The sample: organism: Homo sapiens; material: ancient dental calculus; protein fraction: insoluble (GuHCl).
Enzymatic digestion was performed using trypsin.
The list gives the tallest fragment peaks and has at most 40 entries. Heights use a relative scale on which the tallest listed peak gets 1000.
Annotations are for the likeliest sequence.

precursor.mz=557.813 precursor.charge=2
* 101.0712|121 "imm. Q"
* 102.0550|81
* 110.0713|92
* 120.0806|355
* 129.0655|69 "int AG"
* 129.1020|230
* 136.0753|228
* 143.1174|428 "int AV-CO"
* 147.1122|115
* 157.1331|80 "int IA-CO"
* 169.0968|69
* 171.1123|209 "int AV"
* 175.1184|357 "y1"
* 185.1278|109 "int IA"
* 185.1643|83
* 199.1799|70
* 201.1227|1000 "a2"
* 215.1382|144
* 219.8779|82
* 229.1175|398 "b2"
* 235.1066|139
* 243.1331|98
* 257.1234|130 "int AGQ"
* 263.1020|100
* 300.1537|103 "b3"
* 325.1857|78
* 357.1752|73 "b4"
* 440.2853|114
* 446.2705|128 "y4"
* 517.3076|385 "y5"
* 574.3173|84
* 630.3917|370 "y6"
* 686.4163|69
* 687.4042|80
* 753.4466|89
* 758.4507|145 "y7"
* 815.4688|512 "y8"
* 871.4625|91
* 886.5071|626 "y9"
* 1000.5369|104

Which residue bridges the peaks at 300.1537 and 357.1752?
They sit 57.0215 apart, and that matches glycine (G) (residue mass 57.0215).

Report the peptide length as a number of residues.
It has 11 residues.

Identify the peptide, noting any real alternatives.
DIAGQIATAVR
Certainty: 99%

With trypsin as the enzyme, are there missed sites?
None.

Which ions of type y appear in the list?
y1, y4, y5, y6, y7, y8 and y9.

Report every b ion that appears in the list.
b2, b3 and b4.